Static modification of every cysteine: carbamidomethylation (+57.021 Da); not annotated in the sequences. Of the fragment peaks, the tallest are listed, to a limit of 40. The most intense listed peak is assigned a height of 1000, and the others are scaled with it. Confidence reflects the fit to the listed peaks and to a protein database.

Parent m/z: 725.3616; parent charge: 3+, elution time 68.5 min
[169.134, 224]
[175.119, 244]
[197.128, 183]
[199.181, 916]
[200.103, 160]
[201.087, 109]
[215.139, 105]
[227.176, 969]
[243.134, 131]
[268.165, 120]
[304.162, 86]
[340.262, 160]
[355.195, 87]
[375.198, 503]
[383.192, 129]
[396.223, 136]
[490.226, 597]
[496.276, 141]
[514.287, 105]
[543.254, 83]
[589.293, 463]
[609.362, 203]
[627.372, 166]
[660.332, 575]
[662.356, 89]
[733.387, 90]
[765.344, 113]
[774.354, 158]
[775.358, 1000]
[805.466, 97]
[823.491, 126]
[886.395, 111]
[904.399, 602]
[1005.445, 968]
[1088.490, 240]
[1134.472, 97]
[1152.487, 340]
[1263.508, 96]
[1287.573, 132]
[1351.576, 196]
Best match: ILLQ(deam)GTPVAQM(ox)TEDAVDAER
ID confidence: 0.95
Backbone bonds with an ion: 14 of 19; Protein: Complement C3 (C3, P01024); Residues: 980-999; Order not shown by the fragments: Q4-T6, P7-V8, A9-Q10
Matched peaks:
  169.13 internal PV-CO
  175.12 y1
  197.13 internal PV
  199.18 a2
  200.10 internal AQ
  201.09 internal AE
  215.14 internal LQ(deam)-CO
  227.18 b2
  243.13 internal LQ(deam)
  268.17 internal PVA
  304.16 y2
  340.26 b3
  355.20 internal GTPV
  375.20 y3
  396.22 internal PVAQ
  490.23 y4
  589.29 y5
  609.36 b6-H2O
  627.37 b6
  660.33 y6
  765.34 y14-H2O(2+)
  774.35 y14(2+)
  775.36 y7
  823.49 b8
  886.40 y8-H2O
  904.40 y8
  1005.45 y9
  1088.49 y10-CH4SO
  1134.47 y10-H2O
  1152.49 y10
  1263.51 y11-NH3
  1287.57 y12-CH4SO
  1351.58 y12

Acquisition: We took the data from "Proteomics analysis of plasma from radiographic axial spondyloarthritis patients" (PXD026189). The sample was obtained from Homo sapiens. Proteolysis: trypsin. The spectra were recorded on Q Exactive HF.